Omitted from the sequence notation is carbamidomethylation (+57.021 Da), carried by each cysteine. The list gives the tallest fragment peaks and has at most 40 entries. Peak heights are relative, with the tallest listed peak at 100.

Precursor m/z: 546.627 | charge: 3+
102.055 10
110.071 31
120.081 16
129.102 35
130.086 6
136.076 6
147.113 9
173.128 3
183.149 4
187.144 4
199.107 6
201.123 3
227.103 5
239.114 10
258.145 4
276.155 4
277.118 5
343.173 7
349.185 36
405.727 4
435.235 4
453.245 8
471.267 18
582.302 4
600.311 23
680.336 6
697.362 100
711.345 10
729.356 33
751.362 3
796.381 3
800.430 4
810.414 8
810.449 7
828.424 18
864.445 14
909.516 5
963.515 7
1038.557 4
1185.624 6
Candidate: HTTIFEVLPEKAD[Dehydrated]R, probability 85%
Mods: dehydration on D13; Chemical formula: C74H116N20O22; Calculated mass: 1636.8573 Da; Share of listed intensity explained: 79%; Cleavages seen: 9 of 13; Neutral mass: 1636.859 Da; Residues the ladder does not order: H1-T2, T3-I4, A12-R14
Peak assignments:
ion	m/z
E immonium	102.055
H immonium	110.071
F immonium	120.081
internal PE-28	199.107
internal PE	227.103
b2	239.114
internal EK	258.145
internal FE	277.118
y3	343.173
y6^2	349.185
y7^2	405.727
b4-18	435.235
b4	453.245
y4	471.267
b5-18	582.302
b5	600.311
y6-17	680.336
y6	697.362
b6-18	711.345
b6	729.356
a7	800.430
b7-18	810.414
y7	810.449
b7	828.424
y8	909.516
b9	1038.557
y10	1185.624

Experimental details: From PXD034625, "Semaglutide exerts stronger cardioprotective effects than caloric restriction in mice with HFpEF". The sample was prepared from Mus musculus. The digestion used trypsin. Peptides were fragmented with HCD.